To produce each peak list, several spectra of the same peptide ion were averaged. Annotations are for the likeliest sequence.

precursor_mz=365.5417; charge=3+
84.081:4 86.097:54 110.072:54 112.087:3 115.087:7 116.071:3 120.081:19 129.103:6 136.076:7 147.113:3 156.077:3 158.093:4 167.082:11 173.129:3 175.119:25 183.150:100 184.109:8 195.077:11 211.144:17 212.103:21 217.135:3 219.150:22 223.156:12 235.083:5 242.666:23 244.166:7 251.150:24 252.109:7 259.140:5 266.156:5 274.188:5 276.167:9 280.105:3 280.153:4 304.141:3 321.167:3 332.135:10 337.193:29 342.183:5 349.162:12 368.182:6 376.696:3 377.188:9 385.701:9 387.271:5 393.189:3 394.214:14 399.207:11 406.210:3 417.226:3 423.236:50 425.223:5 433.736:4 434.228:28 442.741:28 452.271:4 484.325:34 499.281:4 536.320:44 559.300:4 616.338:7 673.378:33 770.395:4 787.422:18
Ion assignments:
y1: 175.119
y2: 276.167
y3: 423.236
y4: 536.320
y5: 673.378
y5 2+: 337.193
y6: 787.422
y6 2+: 394.214
y7 2+: 442.741
y8 2+: 499.281
b2: 211.144
b5: 559.300
b5 2+: 280.153
y1-NH3: 158.093
y2-NH3: 259.140
y3-NH3: 406.210
y6-NH3: 770.395
y6-NH3 2+: 385.701
y7-H2O 2+: 433.736
y7-NH3 2+: 434.228
a2: 183.150
PN-CO internal: 184.109
PN internal: 212.103
HL-CO internal: 223.156
HL internal: 251.150
NH internal: 252.109
PNH internal: 349.162
immonium L/I: 86.097
immonium H: 110.072
immonium R-NH3: 112.087
immonium F: 120.081
Ranked matches:
1. PLPNHLFTR	almost certain
Formula: C51H79N15O12; Calculated monoisotopic mass: 1093.6033 Da; Share of listed intensity explained: 73%

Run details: Sampled organism(s): Escherichia coli. For these spectra the fragmentation method was HCD.